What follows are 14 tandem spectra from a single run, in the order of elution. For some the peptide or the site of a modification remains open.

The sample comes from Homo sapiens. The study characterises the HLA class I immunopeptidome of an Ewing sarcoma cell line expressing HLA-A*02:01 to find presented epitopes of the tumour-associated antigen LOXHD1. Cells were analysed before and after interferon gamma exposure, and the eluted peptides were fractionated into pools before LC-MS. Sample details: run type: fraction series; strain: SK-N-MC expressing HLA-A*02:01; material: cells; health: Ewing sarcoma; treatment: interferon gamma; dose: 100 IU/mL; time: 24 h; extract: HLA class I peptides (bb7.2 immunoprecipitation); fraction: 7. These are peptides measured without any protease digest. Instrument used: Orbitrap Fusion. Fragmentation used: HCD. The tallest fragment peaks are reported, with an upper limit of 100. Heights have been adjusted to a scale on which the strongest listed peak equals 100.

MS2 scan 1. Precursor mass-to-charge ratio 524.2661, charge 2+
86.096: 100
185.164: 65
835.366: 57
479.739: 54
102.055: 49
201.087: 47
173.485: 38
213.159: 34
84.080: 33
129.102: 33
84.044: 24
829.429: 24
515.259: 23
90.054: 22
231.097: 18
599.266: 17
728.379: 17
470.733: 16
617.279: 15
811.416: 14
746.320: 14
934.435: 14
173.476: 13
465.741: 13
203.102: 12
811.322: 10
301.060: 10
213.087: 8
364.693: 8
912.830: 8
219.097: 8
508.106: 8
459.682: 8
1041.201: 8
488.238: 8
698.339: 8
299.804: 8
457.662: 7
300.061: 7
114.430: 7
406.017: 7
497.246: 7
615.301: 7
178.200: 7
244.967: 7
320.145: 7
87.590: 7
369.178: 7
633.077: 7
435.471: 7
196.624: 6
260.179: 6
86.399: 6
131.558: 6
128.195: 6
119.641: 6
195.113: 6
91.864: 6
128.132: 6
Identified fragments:
y1 90.054
y2 219.097
y3 320.145
y7 835.366
y8 934.435
b2 213.159
b6 728.379
b6^2+ 364.693
b7 829.429
b8^2+ 479.739
y2-H2O 201.087
b7-H2O 811.416
b8-H2O^2+ 470.733
a2 185.164
precursor-H2O^2+ 515.259
ET-CO internal 203.102
ET-H2O internal 213.087
ET internal 231.097
immonium E-H2O 84.044
immonium K-NH3 84.080
immonium L/I 86.096
immonium E 102.055
Candidate: IVKEEETEA (probable, 85%); else anything else (unlikely, 15%)

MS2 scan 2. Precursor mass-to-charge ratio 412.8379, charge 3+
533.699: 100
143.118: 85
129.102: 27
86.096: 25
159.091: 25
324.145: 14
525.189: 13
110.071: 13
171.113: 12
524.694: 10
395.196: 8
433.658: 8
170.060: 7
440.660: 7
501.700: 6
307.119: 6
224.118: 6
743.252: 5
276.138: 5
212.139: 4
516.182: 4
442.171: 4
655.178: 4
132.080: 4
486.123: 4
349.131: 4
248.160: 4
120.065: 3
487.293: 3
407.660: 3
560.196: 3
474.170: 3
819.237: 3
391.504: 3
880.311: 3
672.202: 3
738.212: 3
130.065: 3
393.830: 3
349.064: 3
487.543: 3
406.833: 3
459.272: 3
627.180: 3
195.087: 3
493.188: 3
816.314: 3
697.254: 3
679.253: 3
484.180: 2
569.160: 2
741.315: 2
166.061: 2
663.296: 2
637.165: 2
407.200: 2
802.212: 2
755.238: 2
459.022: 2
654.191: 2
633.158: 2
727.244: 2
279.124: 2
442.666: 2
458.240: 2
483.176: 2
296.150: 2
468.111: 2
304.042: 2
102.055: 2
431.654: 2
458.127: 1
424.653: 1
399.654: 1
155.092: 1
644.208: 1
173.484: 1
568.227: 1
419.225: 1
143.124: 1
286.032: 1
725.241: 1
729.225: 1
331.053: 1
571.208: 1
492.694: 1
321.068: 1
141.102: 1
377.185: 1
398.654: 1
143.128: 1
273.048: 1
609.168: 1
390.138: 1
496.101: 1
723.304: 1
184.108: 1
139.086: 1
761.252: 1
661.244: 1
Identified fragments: none made
Candidate: no confident match

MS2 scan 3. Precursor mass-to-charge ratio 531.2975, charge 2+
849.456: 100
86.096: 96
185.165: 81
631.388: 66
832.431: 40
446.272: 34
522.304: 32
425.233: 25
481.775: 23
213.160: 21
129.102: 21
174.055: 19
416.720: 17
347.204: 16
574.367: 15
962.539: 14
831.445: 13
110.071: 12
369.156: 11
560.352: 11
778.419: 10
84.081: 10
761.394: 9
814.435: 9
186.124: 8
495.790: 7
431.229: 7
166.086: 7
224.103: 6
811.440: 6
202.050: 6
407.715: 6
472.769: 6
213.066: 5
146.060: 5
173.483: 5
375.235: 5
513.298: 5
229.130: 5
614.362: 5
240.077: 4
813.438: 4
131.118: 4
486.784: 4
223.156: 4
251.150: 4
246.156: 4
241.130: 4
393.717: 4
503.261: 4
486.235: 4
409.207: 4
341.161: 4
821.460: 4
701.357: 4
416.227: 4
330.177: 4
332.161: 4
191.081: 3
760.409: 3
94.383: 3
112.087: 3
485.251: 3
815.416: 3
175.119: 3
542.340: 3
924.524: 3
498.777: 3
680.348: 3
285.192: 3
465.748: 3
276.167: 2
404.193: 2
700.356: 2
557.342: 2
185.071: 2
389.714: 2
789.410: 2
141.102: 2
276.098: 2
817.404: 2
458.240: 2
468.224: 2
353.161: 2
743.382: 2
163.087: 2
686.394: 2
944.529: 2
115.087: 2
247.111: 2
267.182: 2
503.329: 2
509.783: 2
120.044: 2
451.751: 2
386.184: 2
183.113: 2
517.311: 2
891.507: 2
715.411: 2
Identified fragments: none made
Candidate: no confident match

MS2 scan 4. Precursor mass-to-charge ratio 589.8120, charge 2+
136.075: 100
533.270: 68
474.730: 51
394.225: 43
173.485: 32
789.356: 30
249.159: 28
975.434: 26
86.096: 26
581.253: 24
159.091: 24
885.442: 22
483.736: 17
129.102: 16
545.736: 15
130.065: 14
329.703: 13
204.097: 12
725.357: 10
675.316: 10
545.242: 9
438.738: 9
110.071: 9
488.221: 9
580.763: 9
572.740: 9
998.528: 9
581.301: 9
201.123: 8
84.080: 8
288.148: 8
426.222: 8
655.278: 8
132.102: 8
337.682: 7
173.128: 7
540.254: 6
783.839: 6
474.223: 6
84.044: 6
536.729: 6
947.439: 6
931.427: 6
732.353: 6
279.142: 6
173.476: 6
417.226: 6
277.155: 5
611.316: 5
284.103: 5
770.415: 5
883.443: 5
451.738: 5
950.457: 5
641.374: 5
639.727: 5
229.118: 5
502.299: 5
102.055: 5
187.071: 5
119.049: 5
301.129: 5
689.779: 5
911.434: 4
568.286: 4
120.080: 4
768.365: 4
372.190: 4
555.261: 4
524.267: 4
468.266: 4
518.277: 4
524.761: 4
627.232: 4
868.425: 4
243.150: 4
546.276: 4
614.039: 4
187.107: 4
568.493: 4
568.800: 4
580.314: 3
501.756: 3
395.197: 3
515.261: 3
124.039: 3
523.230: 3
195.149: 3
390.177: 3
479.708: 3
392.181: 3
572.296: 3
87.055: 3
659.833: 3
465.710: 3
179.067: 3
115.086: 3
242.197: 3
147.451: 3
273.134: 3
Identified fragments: none made
Candidate: no confident match

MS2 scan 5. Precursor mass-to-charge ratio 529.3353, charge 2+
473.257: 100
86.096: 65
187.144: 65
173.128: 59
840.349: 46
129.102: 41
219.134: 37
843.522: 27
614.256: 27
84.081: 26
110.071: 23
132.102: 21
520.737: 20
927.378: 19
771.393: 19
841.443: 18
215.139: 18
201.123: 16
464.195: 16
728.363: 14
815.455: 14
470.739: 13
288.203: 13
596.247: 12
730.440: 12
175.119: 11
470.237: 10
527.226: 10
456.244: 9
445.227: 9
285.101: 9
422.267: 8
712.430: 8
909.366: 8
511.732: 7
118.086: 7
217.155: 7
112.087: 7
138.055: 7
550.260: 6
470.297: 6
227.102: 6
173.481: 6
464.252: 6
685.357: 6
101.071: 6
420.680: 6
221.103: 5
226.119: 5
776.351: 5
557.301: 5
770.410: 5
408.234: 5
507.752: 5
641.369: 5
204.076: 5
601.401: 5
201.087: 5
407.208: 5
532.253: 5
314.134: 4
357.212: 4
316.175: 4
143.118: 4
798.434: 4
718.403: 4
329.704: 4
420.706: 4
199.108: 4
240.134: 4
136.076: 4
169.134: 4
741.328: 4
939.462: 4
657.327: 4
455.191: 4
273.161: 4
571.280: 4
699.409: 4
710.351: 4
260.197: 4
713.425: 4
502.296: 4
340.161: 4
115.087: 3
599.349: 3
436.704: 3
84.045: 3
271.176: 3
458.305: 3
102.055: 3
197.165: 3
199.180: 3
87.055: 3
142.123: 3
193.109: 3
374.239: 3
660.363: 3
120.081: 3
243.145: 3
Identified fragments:
y1 132.102
y2 260.197
y3 374.239
y5 601.401
y6 730.440
y7 843.522
y7^2+ 422.267
b2 215.139
y3-NH3 357.212
y6-H2O 712.430
y6-NH3 713.425
y8-NH3^2+ 470.297
a2 187.144
immonium E-H2O 84.045
immonium K-NH3 84.081
immonium L/I 86.096
immonium N 87.055
immonium E 102.055
Candidate: TIIEKVNKL (likely, 80%); else anything else (unlikely, 20%)

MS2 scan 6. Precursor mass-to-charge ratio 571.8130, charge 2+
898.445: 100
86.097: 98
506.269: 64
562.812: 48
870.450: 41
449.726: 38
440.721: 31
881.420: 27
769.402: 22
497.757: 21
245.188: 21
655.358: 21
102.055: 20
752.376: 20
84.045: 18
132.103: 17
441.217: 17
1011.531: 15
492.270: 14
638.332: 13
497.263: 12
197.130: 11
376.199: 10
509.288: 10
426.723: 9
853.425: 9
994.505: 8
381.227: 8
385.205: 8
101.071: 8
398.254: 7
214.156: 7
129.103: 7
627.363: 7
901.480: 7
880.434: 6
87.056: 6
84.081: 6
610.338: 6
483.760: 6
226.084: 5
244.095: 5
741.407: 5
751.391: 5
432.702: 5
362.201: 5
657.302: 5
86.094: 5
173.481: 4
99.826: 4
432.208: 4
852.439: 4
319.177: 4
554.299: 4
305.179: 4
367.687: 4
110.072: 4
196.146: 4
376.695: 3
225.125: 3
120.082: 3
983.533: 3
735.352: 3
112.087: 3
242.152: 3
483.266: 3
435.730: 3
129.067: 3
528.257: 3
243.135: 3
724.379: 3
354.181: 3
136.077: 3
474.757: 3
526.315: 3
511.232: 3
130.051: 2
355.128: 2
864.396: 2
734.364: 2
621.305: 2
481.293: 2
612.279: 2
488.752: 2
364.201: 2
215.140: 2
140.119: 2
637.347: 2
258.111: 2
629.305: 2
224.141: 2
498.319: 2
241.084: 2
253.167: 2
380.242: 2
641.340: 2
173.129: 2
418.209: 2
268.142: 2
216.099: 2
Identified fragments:
y1 132.103
y2 245.188
y7 901.480
b2 242.152
b3 398.254
b4 526.315
b5 655.358
b6 769.402
b6^2+ 385.205
b7 898.445
b7^2+ 449.726
b8 1011.531
b8^2+ 506.269
b2-H2O 224.141
b2-NH3 225.125
b3-H2O 380.242
b3-NH3 381.227
b4-NH3 509.288
b5-H2O 637.347
b5-NH3 638.332
b5-H2O^2+ 319.177
b6-H2O 751.391
b6-NH3 752.376
b6-H2O^2+ 376.199
b6-NH3^2+ 376.695
b7-H2O 880.434
b7-NH3 881.420
b7-H2O^2+ 440.721
b7-NH3^2+ 441.217
b8-NH3 994.505
b8-H2O^2+ 497.263
b8-NH3^2+ 497.757
a1 101.071
a2 214.156
a4 498.319
a5 627.363
a6 741.407
a7 870.450
a8 983.533
precursor-H2O^2+ 562.812
EL-CO internal 215.140
EN-CO internal 216.099
EN-H2O internal 226.084
EL internal 243.135
EN internal 244.095
QE internal 258.111
RQEN internal 528.257
immonium E-H2O 84.045
immonium L/I 86.097
immonium N 87.056
immonium E 102.055
immonium R-NH3 112.087
Candidate: QLRQENELL (probable, 90%)

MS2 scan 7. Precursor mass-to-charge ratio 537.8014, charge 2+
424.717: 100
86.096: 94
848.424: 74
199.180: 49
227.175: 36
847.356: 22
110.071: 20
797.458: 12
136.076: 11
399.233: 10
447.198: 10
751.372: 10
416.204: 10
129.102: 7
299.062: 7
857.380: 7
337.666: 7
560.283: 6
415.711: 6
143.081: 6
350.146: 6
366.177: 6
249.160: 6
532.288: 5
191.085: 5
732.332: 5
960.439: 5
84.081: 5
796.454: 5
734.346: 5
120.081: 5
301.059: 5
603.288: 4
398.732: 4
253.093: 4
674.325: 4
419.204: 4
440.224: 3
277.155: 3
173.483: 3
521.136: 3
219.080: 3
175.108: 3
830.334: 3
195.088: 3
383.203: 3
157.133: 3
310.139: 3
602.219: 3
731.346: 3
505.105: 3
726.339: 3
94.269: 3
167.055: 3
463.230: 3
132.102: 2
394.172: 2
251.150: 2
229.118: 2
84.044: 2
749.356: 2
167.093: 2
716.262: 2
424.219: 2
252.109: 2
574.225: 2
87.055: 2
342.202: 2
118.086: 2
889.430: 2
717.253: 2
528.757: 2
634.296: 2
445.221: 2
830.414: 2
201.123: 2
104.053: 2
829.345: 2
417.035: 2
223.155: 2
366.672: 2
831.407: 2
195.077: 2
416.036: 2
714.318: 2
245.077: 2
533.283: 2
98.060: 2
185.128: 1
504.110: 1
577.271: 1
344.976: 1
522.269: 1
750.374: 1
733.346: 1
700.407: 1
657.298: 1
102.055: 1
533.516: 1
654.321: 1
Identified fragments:
y1 118.086
y2 175.108
y6 654.321
y7 751.372
y8 848.424
y8^2+ 424.717
b2 227.175
y5-NH3 522.269
y7-NH3 734.346
y8-H2O 830.414
y8-H2O^2+ 415.711
y8-NH3^2+ 416.204
a2 199.180
HL-CO internal 223.155
HL internal 251.150
DH internal 253.093
PPD internal 310.139
PDH internal 350.146
DHL internal 366.177
PPDH internal 447.198
PDHL internal 463.230
PPDHL internal 560.283
PDHLN internal 577.271
PDHLNG internal 634.296
PPDHLN internal 674.325
immonium L/I 86.096
immonium N 87.055
immonium H 110.071
Candidate: ILPPDHLNGV (probable, 85%); else anything else (unlikely, 15%)
Looks chimeric with: ILDEYGHNL (2+), giving y1 132.102, b3 342.202, y3 383.203, y4 440.224, y5 603.288, y6 732.332, y7 847.356, y8 960.439

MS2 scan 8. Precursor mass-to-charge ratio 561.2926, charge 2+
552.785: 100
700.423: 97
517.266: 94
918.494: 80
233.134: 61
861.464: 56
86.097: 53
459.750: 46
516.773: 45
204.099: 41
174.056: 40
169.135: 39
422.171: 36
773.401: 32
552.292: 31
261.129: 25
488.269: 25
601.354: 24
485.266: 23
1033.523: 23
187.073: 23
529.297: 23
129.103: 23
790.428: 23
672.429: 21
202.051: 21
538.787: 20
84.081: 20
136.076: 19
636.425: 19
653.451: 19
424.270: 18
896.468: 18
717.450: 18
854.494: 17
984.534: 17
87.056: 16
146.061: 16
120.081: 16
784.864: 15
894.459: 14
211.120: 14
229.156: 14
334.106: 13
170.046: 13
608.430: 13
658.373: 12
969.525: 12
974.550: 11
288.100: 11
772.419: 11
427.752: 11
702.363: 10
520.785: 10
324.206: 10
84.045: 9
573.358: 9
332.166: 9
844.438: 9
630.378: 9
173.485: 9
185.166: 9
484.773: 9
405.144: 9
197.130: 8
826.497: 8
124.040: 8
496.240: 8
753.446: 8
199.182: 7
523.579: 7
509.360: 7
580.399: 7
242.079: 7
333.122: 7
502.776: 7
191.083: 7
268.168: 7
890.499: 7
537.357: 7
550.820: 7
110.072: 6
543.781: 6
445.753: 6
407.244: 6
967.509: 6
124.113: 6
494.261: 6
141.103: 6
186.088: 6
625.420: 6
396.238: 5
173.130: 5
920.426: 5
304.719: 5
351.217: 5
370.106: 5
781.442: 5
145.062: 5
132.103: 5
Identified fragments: none made
Candidate: no confident match

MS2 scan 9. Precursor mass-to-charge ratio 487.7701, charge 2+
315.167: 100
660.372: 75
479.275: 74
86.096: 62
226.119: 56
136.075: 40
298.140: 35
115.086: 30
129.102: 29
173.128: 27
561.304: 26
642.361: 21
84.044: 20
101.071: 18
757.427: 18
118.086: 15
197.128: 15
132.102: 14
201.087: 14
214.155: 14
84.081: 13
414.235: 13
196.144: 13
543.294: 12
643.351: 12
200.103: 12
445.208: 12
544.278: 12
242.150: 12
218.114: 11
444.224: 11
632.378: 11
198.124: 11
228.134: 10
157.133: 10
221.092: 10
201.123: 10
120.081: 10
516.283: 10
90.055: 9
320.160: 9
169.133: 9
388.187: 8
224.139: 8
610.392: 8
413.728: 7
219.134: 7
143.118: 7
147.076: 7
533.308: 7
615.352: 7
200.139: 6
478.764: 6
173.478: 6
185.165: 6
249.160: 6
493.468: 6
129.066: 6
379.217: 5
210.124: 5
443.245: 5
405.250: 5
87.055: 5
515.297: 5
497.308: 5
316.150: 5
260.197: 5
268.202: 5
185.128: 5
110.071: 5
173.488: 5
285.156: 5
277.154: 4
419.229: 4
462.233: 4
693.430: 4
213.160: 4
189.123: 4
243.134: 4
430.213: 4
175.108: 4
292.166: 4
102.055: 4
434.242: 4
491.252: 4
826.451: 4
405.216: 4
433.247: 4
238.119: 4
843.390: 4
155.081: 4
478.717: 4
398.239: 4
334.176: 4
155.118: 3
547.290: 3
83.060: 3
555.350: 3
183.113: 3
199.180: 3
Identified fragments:
y1 90.055
y2 218.114
y3 315.167
y4 414.235
b2 242.150
b3 405.216
b4 462.233
b5 561.304
b6 660.372
b7 757.427
y2-H2O 200.103
y2-NH3 201.087
y3-NH3 298.140
b2-H2O 224.139
b3-NH3 388.187
b4-H2O 444.224
b4-NH3 445.208
b5-H2O 543.294
b5-NH3 544.278
b6-H2O 642.361
b6-NH3 643.351
a1 101.071
a2 214.155
a4 434.242
a5 533.308
a6 632.378
precursor-H2O^2+ 478.764
VP-CO internal 169.133
VP internal 197.128
PQ-CO internal 198.124
YG internal 221.092
PQ internal 226.119
LY-CO internal 249.160
LY internal 277.154
YGV internal 320.160
LYG internal 334.176
YGVV internal 419.229
LYGV internal 433.247
immonium Q-NH3 84.044
immonium L/I 86.096
immonium Y 136.075
Candidate: QLYGVVPQA (confident, 99%)

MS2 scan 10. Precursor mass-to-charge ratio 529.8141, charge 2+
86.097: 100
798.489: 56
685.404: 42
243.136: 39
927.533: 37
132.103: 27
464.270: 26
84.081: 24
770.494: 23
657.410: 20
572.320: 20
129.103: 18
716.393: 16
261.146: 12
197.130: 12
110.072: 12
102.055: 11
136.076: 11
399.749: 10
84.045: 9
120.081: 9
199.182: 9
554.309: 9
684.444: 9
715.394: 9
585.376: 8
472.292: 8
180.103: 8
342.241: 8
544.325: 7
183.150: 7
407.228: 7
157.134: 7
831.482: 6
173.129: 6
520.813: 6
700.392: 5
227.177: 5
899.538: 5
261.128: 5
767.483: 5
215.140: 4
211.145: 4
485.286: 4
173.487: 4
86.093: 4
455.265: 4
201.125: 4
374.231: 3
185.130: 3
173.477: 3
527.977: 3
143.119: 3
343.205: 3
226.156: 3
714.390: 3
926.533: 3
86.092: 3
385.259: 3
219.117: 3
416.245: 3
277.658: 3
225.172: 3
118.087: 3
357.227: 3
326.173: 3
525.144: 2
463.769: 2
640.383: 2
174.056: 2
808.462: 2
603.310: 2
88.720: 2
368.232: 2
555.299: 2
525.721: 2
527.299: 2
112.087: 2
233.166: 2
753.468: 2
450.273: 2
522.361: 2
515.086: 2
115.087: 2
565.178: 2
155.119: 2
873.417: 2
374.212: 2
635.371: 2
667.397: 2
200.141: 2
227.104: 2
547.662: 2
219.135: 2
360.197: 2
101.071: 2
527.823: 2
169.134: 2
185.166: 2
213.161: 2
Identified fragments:
y1 132.103
y2 261.146
y3 374.231
b3 357.227
b4 485.286
b5 572.320
b6 685.404
b6^2+ 343.205
b7 798.489
b7^2+ 399.749
b8 927.533
b8^2+ 464.270
y2-H2O 243.136
b5-H2O 554.309
b5-H2O^2+ 277.658
b6-H2O 667.397
b8-H2O^2+ 455.265
a5 544.325
a6 657.410
a7 770.494
a8 899.538
precursor-H2O^2+ 520.813
LS-CO internal 173.129
LL-CO internal 199.182
LS internal 201.125
LL internal 227.177
immonium E-H2O 84.045
immonium L/I 86.097
immonium Q 101.071
immonium E 102.055
immonium R-NH3 112.087
Candidate: RLSQSLLEL (probable, 95%)

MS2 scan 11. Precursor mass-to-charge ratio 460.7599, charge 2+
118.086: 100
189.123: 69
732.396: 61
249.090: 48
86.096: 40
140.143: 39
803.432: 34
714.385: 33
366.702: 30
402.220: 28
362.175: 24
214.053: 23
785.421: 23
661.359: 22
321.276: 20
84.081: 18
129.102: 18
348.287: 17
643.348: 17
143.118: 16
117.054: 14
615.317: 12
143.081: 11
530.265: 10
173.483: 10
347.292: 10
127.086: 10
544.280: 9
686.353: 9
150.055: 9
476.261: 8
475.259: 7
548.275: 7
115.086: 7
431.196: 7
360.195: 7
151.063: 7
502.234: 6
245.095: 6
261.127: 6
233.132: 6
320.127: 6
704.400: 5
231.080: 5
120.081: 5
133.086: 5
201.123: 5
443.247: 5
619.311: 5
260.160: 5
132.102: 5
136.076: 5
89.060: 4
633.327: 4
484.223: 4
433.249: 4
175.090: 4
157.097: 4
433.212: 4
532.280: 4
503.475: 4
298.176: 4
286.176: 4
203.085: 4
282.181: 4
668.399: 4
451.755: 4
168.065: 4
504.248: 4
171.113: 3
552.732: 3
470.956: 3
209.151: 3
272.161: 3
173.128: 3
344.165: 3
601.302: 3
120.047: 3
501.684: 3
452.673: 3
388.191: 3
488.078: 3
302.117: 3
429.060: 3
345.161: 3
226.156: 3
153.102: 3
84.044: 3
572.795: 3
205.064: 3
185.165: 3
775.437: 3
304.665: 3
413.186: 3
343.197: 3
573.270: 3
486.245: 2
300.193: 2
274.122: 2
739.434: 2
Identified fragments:
y1 118.086
y2 189.123
y3 260.160
b2 249.090
b3 362.175
b5 548.275
b6 661.359
b7 732.396
b8 803.432
y2-H2O 171.113
b2-H2O 231.080
b3-CH4SO 298.176
b3-H2O 344.165
b5-H2O 530.265
b6-H2O 643.348
b7-CH4SO 668.399
b7-H2O 714.385
b8-CH4SO 739.434
b8-H2O 785.421
a7 704.400
a8 775.437
precursor-H2O^2+ 451.755
AA-CO internal 115.086
AA internal 143.081
SL-CO internal 173.128
SL internal 201.123
M[+15.9949]I-CO internal 233.132
M[+15.9949]I internal 261.127
SLA internal 272.161
IVS-H2O internal 282.181
IVS internal 300.193
SLAA internal 343.197
M[+15.9949]IV internal 360.195
immonium L/I 86.096
Candidate: TM[+15.9949]IVSLAAV (probable, 95%)

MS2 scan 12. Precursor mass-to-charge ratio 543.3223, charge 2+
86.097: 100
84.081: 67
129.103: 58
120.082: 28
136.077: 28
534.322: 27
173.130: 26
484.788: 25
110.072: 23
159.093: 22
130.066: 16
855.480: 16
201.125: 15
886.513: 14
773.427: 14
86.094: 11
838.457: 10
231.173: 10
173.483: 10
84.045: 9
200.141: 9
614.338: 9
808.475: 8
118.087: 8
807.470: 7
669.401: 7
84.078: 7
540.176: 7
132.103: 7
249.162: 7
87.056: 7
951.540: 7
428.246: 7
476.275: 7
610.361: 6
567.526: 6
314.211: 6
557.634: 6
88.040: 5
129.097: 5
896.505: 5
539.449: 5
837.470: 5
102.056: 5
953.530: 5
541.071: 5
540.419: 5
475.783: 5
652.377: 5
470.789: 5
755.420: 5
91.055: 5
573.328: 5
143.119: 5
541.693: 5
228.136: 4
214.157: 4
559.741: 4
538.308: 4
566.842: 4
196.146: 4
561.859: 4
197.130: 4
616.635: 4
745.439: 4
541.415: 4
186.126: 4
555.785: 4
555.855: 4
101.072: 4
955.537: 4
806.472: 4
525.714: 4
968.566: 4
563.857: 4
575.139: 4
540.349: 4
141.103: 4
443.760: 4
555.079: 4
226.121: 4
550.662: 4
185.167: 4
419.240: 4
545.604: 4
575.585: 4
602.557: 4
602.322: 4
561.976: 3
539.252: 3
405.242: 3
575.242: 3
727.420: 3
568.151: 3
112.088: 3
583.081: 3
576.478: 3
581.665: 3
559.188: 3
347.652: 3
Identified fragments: none made
Candidate: no confident match

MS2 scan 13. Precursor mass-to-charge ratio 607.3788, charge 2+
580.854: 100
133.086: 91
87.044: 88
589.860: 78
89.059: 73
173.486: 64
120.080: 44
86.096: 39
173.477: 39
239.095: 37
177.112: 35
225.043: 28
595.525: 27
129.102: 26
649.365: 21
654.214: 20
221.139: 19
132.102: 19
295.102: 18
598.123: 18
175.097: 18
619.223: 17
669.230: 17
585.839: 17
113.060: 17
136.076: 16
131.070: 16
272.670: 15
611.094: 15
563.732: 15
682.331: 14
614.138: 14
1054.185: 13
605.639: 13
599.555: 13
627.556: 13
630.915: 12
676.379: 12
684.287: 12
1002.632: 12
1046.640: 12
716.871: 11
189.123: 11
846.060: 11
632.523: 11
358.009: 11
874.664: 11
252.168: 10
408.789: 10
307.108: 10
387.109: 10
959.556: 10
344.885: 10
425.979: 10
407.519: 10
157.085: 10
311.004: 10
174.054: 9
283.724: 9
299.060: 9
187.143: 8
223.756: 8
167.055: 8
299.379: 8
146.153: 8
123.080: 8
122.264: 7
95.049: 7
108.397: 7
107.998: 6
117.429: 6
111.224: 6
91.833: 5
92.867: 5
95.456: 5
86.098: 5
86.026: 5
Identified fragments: none made
Candidate: unidentified

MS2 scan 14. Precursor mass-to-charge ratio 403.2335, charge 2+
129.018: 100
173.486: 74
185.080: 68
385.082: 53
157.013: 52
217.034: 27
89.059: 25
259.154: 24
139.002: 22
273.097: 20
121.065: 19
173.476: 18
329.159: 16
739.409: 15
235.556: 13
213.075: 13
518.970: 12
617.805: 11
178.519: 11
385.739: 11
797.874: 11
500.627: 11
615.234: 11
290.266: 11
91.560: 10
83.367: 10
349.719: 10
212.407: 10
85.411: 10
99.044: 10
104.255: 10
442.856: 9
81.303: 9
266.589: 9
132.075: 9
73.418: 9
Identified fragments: none made
Candidate: unknown